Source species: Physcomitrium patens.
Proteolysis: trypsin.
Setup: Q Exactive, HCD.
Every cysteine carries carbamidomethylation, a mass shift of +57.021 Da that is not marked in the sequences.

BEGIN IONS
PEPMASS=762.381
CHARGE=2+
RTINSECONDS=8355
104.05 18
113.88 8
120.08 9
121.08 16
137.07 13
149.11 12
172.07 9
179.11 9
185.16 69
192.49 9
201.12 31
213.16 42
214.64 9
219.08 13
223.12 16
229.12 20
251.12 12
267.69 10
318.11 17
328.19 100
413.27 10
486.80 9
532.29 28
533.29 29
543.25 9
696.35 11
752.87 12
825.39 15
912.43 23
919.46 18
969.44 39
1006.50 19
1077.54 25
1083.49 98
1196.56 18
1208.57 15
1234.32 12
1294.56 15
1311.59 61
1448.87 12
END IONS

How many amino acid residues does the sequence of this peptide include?
A total of 13 residues.

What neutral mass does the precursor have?
1522.747 Da = 2 × (m/z − 1.00728).

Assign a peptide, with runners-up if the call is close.
1. VIDINGSECFLTR, probability 99%

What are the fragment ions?
120.08 Imm-F | 172.07 internal NG | 185.16 a2 | 201.12 internal ID-CO | 213.16 b2 | 229.12 internal ID | 328.19 b3 | 696.35 y5 | 825.39 y6 | 912.43 y7 | 969.44 y8 | 1083.49 y9 | 1196.56 y10 | 1294.56 y11-NH3 | 1311.59 y11
Likely interfering peptide: DAMMASGVASEVMAR, charge 2, m/z 763.35; its peaks: 318.11 b3 | 919.46 y9 | 1006.50 y10 | 1208.57 y12